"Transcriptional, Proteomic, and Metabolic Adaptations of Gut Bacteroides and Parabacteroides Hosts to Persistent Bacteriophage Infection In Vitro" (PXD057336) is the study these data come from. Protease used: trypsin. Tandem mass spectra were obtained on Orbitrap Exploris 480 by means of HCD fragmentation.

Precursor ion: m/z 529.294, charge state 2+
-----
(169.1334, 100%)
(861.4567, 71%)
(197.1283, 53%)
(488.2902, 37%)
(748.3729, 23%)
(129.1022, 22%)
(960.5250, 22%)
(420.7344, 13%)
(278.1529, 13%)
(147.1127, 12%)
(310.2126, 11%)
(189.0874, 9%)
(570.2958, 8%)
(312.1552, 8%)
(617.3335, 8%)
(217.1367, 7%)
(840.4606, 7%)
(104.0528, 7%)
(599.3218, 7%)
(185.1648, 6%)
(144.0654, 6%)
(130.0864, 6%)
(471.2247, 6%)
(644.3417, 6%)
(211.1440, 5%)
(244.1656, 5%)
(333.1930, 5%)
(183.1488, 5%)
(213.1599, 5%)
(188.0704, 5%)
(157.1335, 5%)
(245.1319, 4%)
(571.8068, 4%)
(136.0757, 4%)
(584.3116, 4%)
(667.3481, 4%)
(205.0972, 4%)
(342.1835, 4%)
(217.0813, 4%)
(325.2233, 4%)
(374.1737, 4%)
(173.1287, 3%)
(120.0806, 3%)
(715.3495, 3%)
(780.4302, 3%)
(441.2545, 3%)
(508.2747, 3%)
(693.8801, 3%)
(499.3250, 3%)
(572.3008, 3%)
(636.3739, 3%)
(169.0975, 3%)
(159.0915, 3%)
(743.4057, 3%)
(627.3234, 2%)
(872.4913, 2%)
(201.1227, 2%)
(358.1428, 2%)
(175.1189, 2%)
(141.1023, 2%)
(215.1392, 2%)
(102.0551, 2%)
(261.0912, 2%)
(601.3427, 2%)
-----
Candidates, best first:
* PVLMEPIMK - 99%
Modifications: none
Cleavages seen: 8 of 8
Neutral mass: 1056.573 Da
Termini: one end was not made by the enzyme
Residues the ladder does not order: none
Fragment ions: 102.06 (E immonium), 104.05 (M immonium), 129.10 (y1-H2O), 130.09 (y1-NH3), 147.11 (y1), 169.13 (a2), 183.15 (internal PI-CO), 185.16 (internal VL-CO), 197.13 (b2), 211.14 (internal PI), 213.16 (internal VL), 217.14 (internal LM-CO), 245.13 (internal LM), 261.09 (internal ME), 278.15 (y2), 310.21 (b3), 342.18 (internal PIM), 358.14 (internal MEP), 374.17 (internal LME), 441.25 (b4), 471.22 (internal LMEP), 488.29 (y4), 570.30 (b5), 599.32 (y5-H2O), 617.33 (y5), 667.35 (b6), 748.37 (y6), 780.43 (b7), 861.46 (y7), 960.53 (y8)